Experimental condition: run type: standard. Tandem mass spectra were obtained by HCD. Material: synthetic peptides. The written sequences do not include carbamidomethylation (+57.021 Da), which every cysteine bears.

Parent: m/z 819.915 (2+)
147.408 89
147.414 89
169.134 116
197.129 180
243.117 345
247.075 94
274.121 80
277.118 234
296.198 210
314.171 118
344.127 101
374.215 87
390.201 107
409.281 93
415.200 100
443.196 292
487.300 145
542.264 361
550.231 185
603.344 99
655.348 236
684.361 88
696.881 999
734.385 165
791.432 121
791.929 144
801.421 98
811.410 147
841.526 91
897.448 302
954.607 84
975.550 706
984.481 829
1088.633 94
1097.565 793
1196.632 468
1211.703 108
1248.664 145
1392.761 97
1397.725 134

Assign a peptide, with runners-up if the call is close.
MDPVVLSYMDSLLR, high

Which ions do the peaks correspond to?
y5 603.344 | y6 +M 734.385 | y7 +Y 897.448 | y8 +S 984.481 | y9 +L 1097.565 | y10 +V 1196.632 | y12 +PV 1392.761 | y12++ 696.881 | b2 +MD 247.075 | b3 +P 344.127 | b4 +V 443.196 | b5 +V 542.264 | b6 +L 655.348 | a4 415.200 | int. PV-CO 169.134 | int. PV 197.129 | int. PVV 296.198 | int. PVVL 409.281

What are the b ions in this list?
b2, b3, b4, b5 and b6.